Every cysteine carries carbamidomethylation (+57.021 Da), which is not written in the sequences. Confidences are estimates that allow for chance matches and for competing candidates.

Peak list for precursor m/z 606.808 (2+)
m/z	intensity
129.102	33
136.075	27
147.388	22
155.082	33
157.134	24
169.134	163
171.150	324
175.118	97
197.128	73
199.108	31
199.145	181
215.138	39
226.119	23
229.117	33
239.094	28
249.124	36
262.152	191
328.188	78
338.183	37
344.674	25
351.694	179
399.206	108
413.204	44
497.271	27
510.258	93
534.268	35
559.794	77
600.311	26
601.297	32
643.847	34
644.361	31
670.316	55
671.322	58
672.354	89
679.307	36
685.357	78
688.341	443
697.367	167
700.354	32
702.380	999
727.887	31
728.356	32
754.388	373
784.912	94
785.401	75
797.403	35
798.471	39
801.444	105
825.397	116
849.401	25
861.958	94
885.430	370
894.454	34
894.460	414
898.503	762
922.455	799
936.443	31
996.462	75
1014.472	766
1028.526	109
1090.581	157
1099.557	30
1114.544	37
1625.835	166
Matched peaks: 175.12 -> y1 | 338.18 -> y2 | 600.31 -> y4 | 697.37 -> y5 | 754.39 -> y6 | 885.43 -> y7 | 1014.47 -> y8 | 199.15 -> b2 | 328.19 -> b3 | 996.46 -> y8-H2O | 171.15 -> a2 | 136.08 -> Y immonium
First choice: VVEMGPYVYR
P(correct): 99%
Chemical formula: C56H85N13O15S; Calculated mass: 1211.6009 Da; Matched intensity: 28%; Bonds covered: 7 of 9; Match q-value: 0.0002; Measured neutral mass: 1211.601 Da

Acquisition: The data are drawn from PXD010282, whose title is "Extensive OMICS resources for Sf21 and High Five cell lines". Species listed for the study: Spodoptera frugiperda and Trichoplusia ni. Enzymatic digestion was performed using trypsin. The software merged each recognised isotope cluster into one peak at charge 1.